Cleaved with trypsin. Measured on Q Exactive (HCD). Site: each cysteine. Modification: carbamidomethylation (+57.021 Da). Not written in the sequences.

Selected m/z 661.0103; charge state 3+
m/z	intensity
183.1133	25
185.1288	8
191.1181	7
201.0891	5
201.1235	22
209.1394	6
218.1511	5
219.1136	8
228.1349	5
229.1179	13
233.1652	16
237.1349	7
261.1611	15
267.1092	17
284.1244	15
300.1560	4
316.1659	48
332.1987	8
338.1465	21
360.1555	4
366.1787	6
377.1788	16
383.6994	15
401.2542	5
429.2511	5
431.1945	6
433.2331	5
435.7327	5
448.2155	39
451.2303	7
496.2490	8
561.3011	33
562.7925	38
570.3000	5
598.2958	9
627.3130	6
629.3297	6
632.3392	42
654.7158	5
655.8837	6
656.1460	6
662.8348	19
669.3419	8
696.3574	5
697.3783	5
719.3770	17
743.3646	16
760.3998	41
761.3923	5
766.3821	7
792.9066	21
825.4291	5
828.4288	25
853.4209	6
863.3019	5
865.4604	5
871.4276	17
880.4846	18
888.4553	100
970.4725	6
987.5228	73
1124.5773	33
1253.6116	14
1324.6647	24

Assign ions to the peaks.
377.1788 -> y3 +SDR, 448.2155 -> y4 +A, 561.3011 -> y5 +L, 632.3392 -> y6 +A, 760.3998 -> y7 +Q, 888.4553 -> y8 +Q, 987.5228 -> y9 +V, 1124.5773 -> y10 +H, 562.7925 -> y10++, 1253.6116 -> y11 +E, 627.3130 -> y11++, 1324.6647 -> y12 +A, 662.8348 -> y12++, 719.3770 -> y13++ +L, 792.9066 -> y14++ +F, 828.4288 -> y15++ +A, 229.1179 -> b2 +LD, 360.1555 -> y3-NH3, 431.1945 -> y4-NH3, 743.3646 -> y7-NH3, 871.4276 -> y8-NH3, 435.7327 -> y8-H2O++, 201.1235 -> a2, 185.1288 -> int LA, 191.1181 -> int AF-CO, 201.0891 -> int AE, 209.1394 -> int HV-CO, 219.1136 -> int AF, 228.1349 -> int VQ, 233.1652 -> int FL-CO, 237.1349 -> int HV, 261.1611 -> int FL, 267.1092 -> int EH, 284.1244 -> int DPA, 316.1659 -> int PAF, 332.1987 -> int AFL, 338.1465 -> int AEH, 366.1787 -> int EHV, 429.2511 -> int PAFL, 451.2303 -> int LAEH, 629.3297 -> int PAFLAE

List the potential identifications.
- LDPAFLAEHVQQALASDR: firm

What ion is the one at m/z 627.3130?
The peak at m/z 627.3130 belongs to y11++, i.e. the last 11 residues (EHVQQALASDR), charge 2+.

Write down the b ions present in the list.
b2.

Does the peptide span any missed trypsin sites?
Missed cleavages: none.